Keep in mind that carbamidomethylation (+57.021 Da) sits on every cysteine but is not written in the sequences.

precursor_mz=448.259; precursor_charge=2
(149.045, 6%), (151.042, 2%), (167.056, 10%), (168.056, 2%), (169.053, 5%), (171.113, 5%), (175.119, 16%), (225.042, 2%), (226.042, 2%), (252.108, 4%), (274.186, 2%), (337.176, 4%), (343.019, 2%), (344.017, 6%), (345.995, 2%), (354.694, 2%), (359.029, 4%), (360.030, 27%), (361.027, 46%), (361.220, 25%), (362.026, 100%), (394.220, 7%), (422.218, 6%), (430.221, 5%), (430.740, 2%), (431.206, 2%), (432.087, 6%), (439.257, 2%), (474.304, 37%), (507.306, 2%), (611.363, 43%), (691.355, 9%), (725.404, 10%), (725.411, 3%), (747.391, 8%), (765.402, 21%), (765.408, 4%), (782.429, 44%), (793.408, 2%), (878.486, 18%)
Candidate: LGNHLSVR, probability 0.99
Modifications: none
Formula: C38H66N14O11
Theoretical neutral mass: 894.5035 Da
Intensity explained: 44%
Taxon: Trichoplusia ni
Residues whose order the peaks leave open: none
Marked peaks: {"782.43": "y7", "611.36": "y5", "474.30": "y4", "361.22": "y3", "765.40": "y7-NH3", "175.12": "y1", "725.40": "y6", "394.22": "a4", "422.22": "b4", "171.11": "b2", "252.11": "int NH", "354.69": "y6-NH3++", "274.19": "y2", "439.26": "parent-H2O++"}

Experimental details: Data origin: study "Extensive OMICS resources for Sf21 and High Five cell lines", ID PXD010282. The study covers Spodoptera frugiperda and Trichoplusia ni. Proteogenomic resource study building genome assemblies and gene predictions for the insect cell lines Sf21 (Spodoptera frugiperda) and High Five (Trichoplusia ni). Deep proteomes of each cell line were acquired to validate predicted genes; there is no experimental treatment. Experimental condition: strain: High Five; material: cells; extract: tryptic peptides, high pH reversed-phase prefractionated; method: MaxQuant Andromeda peak list, HCD FTMS. Proteins were proteolysed with trypsin. Where isotope peaks gave a fragment's charge, it was converted to its singly charged m/z.